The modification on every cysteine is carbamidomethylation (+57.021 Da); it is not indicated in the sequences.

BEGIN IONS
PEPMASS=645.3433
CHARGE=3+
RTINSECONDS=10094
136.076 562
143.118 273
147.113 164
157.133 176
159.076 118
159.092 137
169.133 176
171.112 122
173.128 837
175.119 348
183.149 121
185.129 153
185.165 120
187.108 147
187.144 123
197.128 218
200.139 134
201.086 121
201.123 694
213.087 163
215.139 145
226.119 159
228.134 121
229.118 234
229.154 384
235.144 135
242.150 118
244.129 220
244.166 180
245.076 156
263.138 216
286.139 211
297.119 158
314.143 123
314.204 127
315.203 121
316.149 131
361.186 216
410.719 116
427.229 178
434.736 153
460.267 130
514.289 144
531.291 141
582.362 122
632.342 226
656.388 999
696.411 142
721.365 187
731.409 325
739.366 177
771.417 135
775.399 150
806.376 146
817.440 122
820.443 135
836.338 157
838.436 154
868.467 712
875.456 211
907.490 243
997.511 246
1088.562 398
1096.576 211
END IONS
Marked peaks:
* 159.09 = immonium W
* 175.12 = y1
* 297.12 = b3-NH3
* 314.14 = b3
* 427.23 = b4
* 434.74 = y7^2
* 460.27 = y3
* 656.39 = y5
* 721.37 = b7-H2O
* 739.37 = b7
* 771.42 = y6
* 838.44 = b8
* 868.47 = y7
* 997.51 = y8
* 1096.58 = y9
Top hit: QGQLPQSVVEPDPVWVR - 0.99
PTMs: none | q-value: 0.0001 | Neutral mass: 1933.008 Da

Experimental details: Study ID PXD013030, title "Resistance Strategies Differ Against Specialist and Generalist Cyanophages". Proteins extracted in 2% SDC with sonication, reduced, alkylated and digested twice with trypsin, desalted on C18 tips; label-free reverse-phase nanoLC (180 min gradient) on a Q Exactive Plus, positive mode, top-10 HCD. Conditions of this sample: organism: Synechococcus; treatment: cyanophage infection. Enzymatic digestion was performed using trypsin. The spectra were recorded with HCD fragmentation.